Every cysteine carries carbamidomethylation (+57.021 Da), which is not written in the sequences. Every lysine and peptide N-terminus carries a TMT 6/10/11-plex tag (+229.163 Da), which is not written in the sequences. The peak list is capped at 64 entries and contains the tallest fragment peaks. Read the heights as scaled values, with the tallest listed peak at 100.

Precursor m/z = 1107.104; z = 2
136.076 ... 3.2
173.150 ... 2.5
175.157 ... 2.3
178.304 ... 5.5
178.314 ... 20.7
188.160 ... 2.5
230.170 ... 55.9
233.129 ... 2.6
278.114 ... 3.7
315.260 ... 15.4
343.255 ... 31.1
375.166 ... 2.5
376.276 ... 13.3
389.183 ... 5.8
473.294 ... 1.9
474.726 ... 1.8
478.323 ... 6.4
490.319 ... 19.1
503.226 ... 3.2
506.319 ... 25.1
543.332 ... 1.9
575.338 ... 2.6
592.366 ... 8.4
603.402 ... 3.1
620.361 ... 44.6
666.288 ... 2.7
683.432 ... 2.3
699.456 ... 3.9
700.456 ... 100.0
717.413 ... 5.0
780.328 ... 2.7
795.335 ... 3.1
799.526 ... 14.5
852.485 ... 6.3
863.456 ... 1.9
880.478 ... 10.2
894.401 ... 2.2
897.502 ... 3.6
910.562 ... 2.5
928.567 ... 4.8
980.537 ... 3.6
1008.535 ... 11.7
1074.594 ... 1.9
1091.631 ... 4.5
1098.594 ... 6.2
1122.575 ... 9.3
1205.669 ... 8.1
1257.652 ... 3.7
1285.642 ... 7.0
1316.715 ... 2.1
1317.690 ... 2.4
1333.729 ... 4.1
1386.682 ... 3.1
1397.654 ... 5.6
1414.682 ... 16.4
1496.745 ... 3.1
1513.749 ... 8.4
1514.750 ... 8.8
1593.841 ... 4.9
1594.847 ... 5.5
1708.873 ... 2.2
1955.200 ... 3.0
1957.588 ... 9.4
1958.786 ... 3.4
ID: LYNPYQNYEVPINK
Chance of being right: 99%
Other possibilities: none found
Mods: only the fixed ones
Intensity explained: 87%
Cleavages seen: 13 of 13
Order not fixed by the main ion series: none
Interpreted peaks: [(700.46, "y(4)"), (230.17, "whole tag"), (620.36, "b(3)"), (343.26, "b(1)"), (506.32, "b(2)"), (490.32, "y(2)"), (1414.68, "b(9)"), (315.26, "a(1)"), (799.53, "y(5)"), (376.28, "y(1)"), (1008.54, "b(6)"), (880.48, "b(5)"), (1122.58, "b(7)"), (1514.75, "b(10) M+1"), (592.37, "a(3)"), (1513.75, "b(10)"), (1205.67, "y(8)"), (1285.64, "b(8)"), (478.32, "a(2)"), (852.49, "a(5)"), (1098.59, "precursor-NH3++"), (389.18, "PYQ internal"), (1397.65, "b(9)-NH3"), (1594.85, "y(11) M+1"), (717.41, "b(4)"), (1593.84, "y(11)"), (928.57, "y(6)"), (1091.63, "y(7)"), (1333.73, "y(9)"), (278.11, "YN internal"), (1257.65, "a(8)"), (980.54, "a(6)"), (503.23, "NPYQ internal"), (136.08, "imm. Y"), (1386.68, "a(9)"), (603.40, "y(3)"), (795.34, "PYQNYE internal"), (666.29, "PYQNY internal"), (910.56, "y(6)-H2O"), (375.17, "YNP internal"), (683.43, "y(4)-NH3"), (1316.72, "y(9)-NH3"), (1074.59, "y(7)-NH3"), (863.46, "b(5)-NH3"), (473.29, "y(2)-NH3")]

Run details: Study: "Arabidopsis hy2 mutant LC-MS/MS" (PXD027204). Species sampled: Arabidopsis thaliana. Recorded for this sample: strain: Col-4; material: seedlings; genotype: wild type; medium: half-strength Murashige and Skoog, 1% sucrose, agar; fraction: 5. Peptides were generated by digestion with trypsin. Acquisition details: instrument Orbitrap Fusion Lumos, fragmentation HCD.